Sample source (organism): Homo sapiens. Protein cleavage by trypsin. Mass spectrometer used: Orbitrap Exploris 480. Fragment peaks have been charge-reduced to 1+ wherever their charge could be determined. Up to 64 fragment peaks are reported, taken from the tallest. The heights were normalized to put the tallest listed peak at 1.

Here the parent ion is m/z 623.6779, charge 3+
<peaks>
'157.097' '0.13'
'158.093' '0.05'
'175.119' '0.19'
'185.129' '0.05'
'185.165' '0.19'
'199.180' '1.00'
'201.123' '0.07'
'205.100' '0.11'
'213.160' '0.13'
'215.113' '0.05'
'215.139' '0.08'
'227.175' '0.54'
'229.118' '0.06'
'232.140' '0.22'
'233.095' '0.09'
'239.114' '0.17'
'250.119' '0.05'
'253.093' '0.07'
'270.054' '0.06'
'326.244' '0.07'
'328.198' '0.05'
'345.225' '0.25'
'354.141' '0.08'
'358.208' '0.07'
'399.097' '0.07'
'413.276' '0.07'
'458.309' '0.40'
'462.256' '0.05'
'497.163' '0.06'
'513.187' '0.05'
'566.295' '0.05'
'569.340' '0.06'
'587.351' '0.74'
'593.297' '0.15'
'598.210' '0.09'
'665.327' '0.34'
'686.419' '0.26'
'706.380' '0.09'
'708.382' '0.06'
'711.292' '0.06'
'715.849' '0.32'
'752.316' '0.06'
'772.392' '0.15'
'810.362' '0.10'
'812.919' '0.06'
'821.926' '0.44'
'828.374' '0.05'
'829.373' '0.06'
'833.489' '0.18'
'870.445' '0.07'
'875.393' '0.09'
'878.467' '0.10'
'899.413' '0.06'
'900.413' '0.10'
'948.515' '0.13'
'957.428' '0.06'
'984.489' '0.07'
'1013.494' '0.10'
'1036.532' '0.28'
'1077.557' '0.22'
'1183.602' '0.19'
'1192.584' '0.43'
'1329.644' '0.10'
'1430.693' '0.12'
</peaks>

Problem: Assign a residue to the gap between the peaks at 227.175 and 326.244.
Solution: With a residue mass of 99.068, valine (V) matches the gap of 99.069.

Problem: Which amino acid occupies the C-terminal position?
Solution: Arginine [R].

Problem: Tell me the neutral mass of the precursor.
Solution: Subtract 1.00728 from the m/z and multiply the result by 3: 1868.012 Da.

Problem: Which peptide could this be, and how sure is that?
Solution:
1. LLVITHDEDFVELLGR | firm

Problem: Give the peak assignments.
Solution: 175.119 = y_1; 232.140 = y_2; 345.225 = y_3; 458.309 = y_4; 587.351 = y_5; 686.419 = y_6; 833.489 = y_7; 948.515 = y_8; 1077.557 = y_9; 1192.584 = y_10; 1329.644 = y_11; 665.327 = y_11²⁺; 1430.693 = y_12; 715.849 = y_12²⁺; 772.392 = y_13²⁺; 821.926 = y_14²⁺; 878.467 = y_15²⁺; 227.175 = b_2; 326.244 = b_3; 1036.532 = b_9; 1183.602 = b_10; 158.093 = y_1-NH3; 215.113 = y_2-NH3; 328.198 = y_3-NH3; 569.340 = y_5-H2O; 812.919 = y_14-H2O²⁺; 199.180 = a_2; 185.165 = internal LV-CO; 201.123 = internal VE-CO; 213.160 = internal LV; 215.139 = internal IT; 229.118 = internal VE; 239.114 = internal TH; 253.093 = internal HD; 354.141 = internal THD; 497.163 = internal HDED

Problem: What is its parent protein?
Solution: DNA repair protein RAD50 (RAD50, Q92878), residues 1264 to 1279.

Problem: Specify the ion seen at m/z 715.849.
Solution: The ion y_12²⁺ accounts for m/z 715.849: the last 12 residues (THDEDFVELLGR), charge 2+.

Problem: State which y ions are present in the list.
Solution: y1, y2, y3, y4, y5, y6, y7, y8, y9, y10, y11, y12, y13, y14 and y15.